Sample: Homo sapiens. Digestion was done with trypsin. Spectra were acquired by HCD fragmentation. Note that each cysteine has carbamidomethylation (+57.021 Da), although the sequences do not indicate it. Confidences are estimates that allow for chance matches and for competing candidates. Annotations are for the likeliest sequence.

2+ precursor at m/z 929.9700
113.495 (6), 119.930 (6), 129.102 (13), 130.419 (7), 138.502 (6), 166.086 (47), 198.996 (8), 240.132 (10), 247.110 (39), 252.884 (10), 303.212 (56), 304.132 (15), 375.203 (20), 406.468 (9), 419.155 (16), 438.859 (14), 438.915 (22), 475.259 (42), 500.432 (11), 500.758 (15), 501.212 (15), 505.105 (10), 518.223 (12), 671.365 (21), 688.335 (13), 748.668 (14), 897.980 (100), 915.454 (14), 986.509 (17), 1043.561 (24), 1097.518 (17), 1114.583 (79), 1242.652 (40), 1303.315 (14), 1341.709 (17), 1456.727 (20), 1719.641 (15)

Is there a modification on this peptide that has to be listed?
Yes, as follows: oxidation on M2.

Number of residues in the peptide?
17 residues long.

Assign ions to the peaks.
y2 +RK at 303.212; y4 +GD at 475.259; y9 at 1043.561; y10 +A at 1114.583; y11 +Q at 1242.652; y12 +V at 1341.709; y12++ at 671.365; y13 +D at 1456.727; b2 +VM[Oxidation] at 247.110; b3 +G at 304.132; b5 +VD at 518.223; y1-H2O at 129.102; b3-CH4SO at 240.132; int(M[Oxidation]GVD) at 419.155

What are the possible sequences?
VM[Oxidation]GVDVQALNNQVGDRK (prob. 0.99)

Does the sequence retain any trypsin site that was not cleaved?
Missed after R16; count 1.